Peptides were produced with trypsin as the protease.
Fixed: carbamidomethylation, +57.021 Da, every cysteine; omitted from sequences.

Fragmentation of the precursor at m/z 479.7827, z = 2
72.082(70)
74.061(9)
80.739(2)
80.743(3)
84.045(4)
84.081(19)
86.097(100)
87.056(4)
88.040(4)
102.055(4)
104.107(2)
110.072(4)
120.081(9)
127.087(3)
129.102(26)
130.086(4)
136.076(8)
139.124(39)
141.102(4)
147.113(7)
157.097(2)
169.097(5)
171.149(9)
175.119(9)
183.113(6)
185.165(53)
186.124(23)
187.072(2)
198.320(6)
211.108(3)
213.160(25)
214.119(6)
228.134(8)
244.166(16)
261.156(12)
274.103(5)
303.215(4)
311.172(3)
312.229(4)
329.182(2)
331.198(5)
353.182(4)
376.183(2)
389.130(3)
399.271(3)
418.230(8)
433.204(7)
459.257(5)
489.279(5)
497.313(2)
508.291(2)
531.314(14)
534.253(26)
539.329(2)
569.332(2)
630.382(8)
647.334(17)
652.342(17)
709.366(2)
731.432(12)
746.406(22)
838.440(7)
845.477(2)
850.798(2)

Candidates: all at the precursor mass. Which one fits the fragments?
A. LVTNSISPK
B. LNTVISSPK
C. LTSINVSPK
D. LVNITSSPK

Option: B; peptide: LNTVISSPK. For the b and y ions, the match counts are 7 for A, 10 for B, 4 for C and 7 for D.

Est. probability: 0.99
Peak labels: 72.08 immonium V | 74.06 immonium T | 84.08 immonium K-NH3 | 86.10 immonium L/I | 87.06 immonium N | 129.10 y1-H2O | 130.09 y1-NH3 | 147.11 y1 | 211.11 b2-NH3 | 228.13 b2 | 244.17 y2 | 311.17 b3-H2O | 329.18 b3 | 331.20 y3 | 418.23 y4 | 531.31 y5 | 630.38 y6 | 731.43 y7 | 845.48 y8